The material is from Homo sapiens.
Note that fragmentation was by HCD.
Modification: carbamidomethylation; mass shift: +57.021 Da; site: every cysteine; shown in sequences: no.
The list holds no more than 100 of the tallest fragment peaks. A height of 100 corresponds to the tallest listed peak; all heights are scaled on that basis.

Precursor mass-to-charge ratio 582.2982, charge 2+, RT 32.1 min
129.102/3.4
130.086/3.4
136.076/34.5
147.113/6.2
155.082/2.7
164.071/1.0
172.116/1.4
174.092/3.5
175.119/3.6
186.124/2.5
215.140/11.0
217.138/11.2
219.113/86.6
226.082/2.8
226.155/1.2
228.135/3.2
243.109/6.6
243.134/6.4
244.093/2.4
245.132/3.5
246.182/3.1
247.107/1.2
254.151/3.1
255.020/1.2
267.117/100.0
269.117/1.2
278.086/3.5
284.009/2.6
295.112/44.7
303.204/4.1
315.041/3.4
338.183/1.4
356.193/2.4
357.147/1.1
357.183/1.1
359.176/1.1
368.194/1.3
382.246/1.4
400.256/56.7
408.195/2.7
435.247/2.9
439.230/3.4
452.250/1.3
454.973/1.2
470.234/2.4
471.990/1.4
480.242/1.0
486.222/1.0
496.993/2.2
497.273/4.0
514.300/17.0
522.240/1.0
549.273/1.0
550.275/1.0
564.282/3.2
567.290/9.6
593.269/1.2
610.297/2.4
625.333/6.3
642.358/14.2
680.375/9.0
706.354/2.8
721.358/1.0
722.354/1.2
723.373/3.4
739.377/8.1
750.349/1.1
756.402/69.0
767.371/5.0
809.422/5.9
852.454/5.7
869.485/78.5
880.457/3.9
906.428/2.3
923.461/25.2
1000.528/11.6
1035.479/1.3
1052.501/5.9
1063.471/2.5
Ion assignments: 147.113 = y1 | 246.182 = y2 | 303.204 = y3 | 400.256 = y4 | 514.300 = y5 | 642.358 = y6 | 756.402 = y7 | 869.485 = y8 | 435.247 = y8 2+ | 1000.528 = y9 | 295.112 = b2 | 408.195 = b3 | 522.240 = b4 | 129.102 = y1-H2O | 130.086 = y1-NH3 | 382.246 = y4-H2O | 497.273 = y5-NH3 | 625.333 = y6-NH3 | 739.377 = y7-NH3 | 852.454 = y8-NH3 | 267.117 = a2 | 155.082 = internal PG | 217.138 = internal MI-CO | 228.135 = internal IN | 243.109 = internal NQ | 245.132 = internal MI | 254.151 = internal PGV | 356.193 = internal INQ | 359.176 = internal MIN | 368.194 = internal NPGV | 470.234 = internal INQN | 136.076 = imm. Y
Best match: YMINQNPGVK
Estimated probability: 99%
Modifications: none; Elemental formula: C51H82N14O15S; Precursor mass error: +1.2 ppm; Intensity explained: 68%; From protein: Nuclear pore complex protein Nup214 (NUP214, P35658); Order not shown by the fragments: none